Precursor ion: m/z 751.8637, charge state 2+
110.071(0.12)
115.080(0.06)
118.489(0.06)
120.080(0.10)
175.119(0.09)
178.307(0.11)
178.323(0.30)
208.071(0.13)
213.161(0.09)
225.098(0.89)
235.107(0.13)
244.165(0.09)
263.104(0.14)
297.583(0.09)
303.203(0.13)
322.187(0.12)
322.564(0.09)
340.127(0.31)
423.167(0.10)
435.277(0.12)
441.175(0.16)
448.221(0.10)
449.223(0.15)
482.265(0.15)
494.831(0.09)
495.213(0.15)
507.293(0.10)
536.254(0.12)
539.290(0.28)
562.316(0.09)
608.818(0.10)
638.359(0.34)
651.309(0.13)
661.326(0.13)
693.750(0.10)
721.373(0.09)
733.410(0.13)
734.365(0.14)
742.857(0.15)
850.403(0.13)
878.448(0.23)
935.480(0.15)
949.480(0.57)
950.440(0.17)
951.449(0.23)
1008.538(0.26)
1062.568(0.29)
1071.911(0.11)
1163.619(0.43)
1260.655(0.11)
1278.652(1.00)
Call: SHDTLANLRPSEY
Estimated confidence: 0.99
Mods: none | Molecular formula: C64H99N19O23 | Calculated monoisotopic mass: 1501.7161 Da | Precursor error: -2.2 ppm | Intensity explained: 53% | Termini: one end was not made by the enzyme | Order not shown by the fragments: S1-H2, N7-L8, P10-E12
Marked peaks:
  110.07 imm. H
  225.10 b2
  340.13 b3
  423.17 b4-H2O
  441.18 b4
  495.21 y4
  536.25 b5-H2O
  651.31 y5
  661.33 b12^2+
  742.86 precursor-H2O^2+
  878.45 y7
  949.48 y8
  1008.54 b9
  1062.57 y9
  1163.62 y10
  1260.66 y11-H2O
  1278.65 y11

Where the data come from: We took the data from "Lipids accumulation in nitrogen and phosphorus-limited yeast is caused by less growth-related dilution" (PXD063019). Organisms in this study: Yarrowia lipolytica and Rhodotorula toruloides. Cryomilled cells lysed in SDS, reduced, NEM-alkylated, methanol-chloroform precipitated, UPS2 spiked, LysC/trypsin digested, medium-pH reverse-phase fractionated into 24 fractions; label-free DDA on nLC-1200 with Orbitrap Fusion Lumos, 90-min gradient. The sample: strain: IFO0880; material: cells; method: label-free data-dependent acquisition, Orbitrap Fusion Lumos. Protease used: trypsin. Peptides were fragmented with HCD.